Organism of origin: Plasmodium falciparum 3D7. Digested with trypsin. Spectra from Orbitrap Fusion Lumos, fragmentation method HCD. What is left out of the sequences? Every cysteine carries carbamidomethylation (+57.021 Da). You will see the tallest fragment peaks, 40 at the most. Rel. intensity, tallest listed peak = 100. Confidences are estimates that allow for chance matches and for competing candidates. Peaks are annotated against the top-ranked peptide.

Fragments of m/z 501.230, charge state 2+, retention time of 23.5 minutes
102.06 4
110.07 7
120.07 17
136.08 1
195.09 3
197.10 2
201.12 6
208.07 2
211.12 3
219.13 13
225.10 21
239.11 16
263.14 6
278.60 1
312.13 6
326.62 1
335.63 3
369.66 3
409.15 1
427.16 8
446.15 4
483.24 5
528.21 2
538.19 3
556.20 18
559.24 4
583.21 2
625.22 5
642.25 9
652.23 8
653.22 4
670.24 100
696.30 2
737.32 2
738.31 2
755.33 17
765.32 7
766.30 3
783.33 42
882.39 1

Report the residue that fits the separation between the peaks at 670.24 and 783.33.
gap=113.09; residue=leucine or isoleucine (L/I); residue mass=113.08

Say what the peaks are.
| m/z | ion |
|---|---|
| 120.07 | y1 +T |
| 219.13 | y2 +V |
| 225.10 | b2 +SH |
| 312.13 | b3 +S |
| 427.16 | b4 +D |
| 556.20 | b5 +E |
| 278.60 | b5²⁺ |
| 670.24 | b6 +N |
| 335.63 | b6²⁺ |
| 783.33 | b7 +I |
| 882.39 | b8 +V |
| 102.06 | y1-H2O |
| 201.12 | y2-H2O |
| 409.15 | b4-H2O |
| 538.19 | b5-H2O |
| 652.23 | b6-H2O |
| 653.22 | b6-NH3 |
| 326.62 | b6-H2O²⁺ |
| 765.32 | b7-H2O |
| 766.30 | b7-NH3 |
| 197.10 | a2 |
| 528.21 | a5 |
| 642.25 | a6 |
| 755.33 | a7 |
| 446.15 | internal SDEN |
| 110.07 | Imm-H |

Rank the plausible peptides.
SHSDENIVT
How sure: 0.99